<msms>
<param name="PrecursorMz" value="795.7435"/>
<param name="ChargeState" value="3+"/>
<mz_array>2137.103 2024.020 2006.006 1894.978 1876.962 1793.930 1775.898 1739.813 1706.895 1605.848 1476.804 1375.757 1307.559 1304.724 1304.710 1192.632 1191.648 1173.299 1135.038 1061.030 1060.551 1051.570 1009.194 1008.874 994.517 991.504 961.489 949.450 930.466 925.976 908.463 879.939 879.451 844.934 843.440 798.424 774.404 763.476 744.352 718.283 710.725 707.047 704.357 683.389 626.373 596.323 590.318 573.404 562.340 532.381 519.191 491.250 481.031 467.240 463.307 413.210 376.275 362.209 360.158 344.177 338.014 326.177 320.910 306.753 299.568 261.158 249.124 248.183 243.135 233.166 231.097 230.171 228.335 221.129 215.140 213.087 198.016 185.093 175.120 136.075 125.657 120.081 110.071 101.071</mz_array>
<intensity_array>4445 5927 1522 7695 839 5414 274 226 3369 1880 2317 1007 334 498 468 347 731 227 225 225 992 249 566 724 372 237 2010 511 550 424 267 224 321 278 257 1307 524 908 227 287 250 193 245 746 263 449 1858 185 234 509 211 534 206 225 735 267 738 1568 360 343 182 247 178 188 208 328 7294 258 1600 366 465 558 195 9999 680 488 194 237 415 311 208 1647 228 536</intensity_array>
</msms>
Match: TFLETSTETALTNEWEK[TMT6plex]R
Estimated probability: 99%
Runners-up: nothing close
PTMs: a TMT 6/10/11-plex tag on K17
Calculated monoisotopic mass: 2384.2063 Da
Error: +1.0 ppm
Explained intensity: 72%
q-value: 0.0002
Precursor neutral mass: 2384.209 Da
Order taken from the database: T1-F2, T12-E16
Fragment matches: [(175.12, "y1"), (532.38, "y2"), (596.32, "y7²⁺"), (1304.71, "y8"), (1375.76, "y9"), (1476.80, "y10"), (1605.85, "y11"), (1706.90, "y12"), (1793.93, "y13"), (1894.98, "y14"), (2024.02, "y15"), (2137.10, "y16"), (249.12, "b2"), (362.21, "b3"), (491.25, "b4"), (1876.96, "y14-H2O"), (2006.01, "y15-H2O"), (1060.55, "y16-NH3²⁺"), (221.13, "a2"), (213.09, "int. ET-H2O"), (215.14, "int. LT"), (231.10, "int. ET"), (243.14, "int. LE"), (120.08, "immonium F"), (230.17, "whole tag")]

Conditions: Origin (species): Mus musculus. Recorded for this sample: material: brain myelin; mixed conditions: wild type and FA2H knockout at 6, 13 and 17 months. Protease: trypsin. Acquisition instrument: LTQ Orbitrap Velos. Fragment peaks have been charge-reduced to 1+ wherever their charge could be determined.